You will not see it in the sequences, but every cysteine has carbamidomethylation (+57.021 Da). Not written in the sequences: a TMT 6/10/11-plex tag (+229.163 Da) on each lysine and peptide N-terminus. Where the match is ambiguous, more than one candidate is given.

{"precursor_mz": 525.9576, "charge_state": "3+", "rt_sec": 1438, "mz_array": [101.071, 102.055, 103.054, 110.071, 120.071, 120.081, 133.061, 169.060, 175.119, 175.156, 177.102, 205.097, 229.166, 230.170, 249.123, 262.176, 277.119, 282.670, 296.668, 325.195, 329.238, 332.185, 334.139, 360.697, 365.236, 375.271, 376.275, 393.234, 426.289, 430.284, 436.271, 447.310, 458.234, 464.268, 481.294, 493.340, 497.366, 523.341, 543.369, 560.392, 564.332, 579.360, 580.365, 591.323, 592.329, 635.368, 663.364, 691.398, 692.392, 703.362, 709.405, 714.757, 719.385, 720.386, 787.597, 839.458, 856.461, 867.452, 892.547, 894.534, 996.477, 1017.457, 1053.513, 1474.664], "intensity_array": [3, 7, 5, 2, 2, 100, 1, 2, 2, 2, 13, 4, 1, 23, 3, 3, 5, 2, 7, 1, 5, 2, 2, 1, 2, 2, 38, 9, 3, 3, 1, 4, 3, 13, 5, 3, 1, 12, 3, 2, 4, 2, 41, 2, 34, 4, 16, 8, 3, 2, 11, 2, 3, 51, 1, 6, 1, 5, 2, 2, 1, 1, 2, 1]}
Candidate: YAQAGFEGFK
P(correct): 99%
Other candidates: -
Mods: only the fixed ones
Monoisotopic mass: 1574.8499 Da
Error: +0.7 ppm
Matched intensity: 84%
Bond coverage: 9 of 9
Observed mass: 1574.851 Da
Order not fixed by the main ion series: none
Identified fragments: 376.275 is y1, 523.341 is y2, 262.176 is y2++, 580.365 is y3, 709.405 is y4, 393.234 is b1, 464.268 is b2, 592.329 is b3, 663.364 is b4, 720.386 is b5, 867.452 is b6, 1053.513 is b8, 691.398 is y4-H2O, 839.458 is y5-NH3, 703.362 is b5-NH3, 365.236 is a1, 436.271 is a2, 564.332 is a3, 635.368 is a4, 692.392 is a5, 177.102 is internal-GF-CO, 205.097 is internal-GF, 249.123 is internal-FE-CO, 277.119 is internal-FE, 334.139 is internal-GFE, 101.071 is imm(Q), 102.055 is imm(E), 120.081 is imm(F), 230.170 is cleaved tag

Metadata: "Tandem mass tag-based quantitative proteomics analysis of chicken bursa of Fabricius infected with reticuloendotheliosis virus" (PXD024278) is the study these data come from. The sample derives from Gallus gallus. Conditions of this sample: strain: specific-pathogen-free chicken; material: bursa of Fabricius; fraction: 5. Protein cleavage by trypsin. Spectra were acquired by HCD fragmentation; the instrument was Q Exactive Plus.